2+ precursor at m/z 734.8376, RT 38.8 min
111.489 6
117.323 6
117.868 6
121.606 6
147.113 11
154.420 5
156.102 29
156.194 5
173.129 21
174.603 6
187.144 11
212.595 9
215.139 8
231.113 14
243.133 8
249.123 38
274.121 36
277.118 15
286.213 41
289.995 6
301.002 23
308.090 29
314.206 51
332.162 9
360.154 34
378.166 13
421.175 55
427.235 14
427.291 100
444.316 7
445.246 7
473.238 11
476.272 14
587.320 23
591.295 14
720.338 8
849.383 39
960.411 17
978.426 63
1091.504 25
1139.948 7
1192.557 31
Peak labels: y1 at 147.113, a2 at 249.123, b2 at 277.118, b3-H2O at 360.154, b3 at 378.166, b4-H2O at 473.238, y3 at 476.272, y4 at 591.295, y5 at 720.338, y6 at 849.383, y7-H2O at 960.411, y7 at 978.426, y8 at 1091.504, y9 at 1192.557
Best match: EFTLEEEDK[Lactyl]EK [0.90]
Monoisotopic mass: 1467.6617 Da | Mass error: -0.7 ppm | Explained intensity: 38% | Cleavages seen: 8 of 10 | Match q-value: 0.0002 | Measured neutral mass: 1467.661 Da | Residues the ladder does not order: E1-F2, K9-E10

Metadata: Derived from Frankliniella sp. BIOUG14947-G11. Sample details: material: whole insect; extract: anti-lactyllysine immunoaffinity enrichment. Cleaved with trypsin. Instrument: Q Exactive HF; fragmentation: HCD.